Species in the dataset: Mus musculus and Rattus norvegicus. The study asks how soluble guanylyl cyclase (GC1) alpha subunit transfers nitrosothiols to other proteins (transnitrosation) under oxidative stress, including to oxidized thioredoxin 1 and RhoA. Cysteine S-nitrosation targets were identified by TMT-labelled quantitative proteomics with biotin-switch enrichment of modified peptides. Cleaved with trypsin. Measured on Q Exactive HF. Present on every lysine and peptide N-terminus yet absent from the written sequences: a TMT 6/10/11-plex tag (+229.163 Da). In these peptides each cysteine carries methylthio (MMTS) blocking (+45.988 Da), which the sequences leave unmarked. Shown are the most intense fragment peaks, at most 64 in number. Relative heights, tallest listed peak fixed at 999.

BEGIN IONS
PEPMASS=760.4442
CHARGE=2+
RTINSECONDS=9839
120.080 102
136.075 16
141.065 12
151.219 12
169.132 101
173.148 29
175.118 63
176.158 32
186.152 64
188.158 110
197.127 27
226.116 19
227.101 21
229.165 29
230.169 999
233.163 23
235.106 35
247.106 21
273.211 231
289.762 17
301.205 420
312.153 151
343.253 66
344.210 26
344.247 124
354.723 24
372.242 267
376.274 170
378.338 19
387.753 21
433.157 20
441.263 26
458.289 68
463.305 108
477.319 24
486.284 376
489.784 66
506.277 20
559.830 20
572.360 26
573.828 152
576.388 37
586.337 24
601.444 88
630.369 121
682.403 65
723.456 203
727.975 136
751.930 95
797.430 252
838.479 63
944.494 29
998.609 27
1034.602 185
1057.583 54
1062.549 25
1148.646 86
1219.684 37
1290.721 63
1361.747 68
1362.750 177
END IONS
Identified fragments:
120.080,immonium F
169.132,PV-CO internal
197.127,PV internal
230.169,cleaved tag
273.211,a1
301.205,b1
312.153,PVD internal
344.247,a2
372.242,b2
376.274,y1
458.289,a3
463.305,y2
486.284,b3
576.388,y3
682.403,b5
723.456,y4
751.930,precursor-NH3++
797.430,b6
838.479,y5
944.494,b7
1034.602,y7
1057.583,b8
1148.646,y8
1219.684,y9
Best match: AANPVDFLSK
Reliability: very high, 99%
Competing matches: none close
Molecular formula: C64[13C]8H116N14[15N]2O19; Precursor error: -4.8 ppm; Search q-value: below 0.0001; Measured neutral mass: 1518.874 Da; Residues the ladder does not order: P4-V5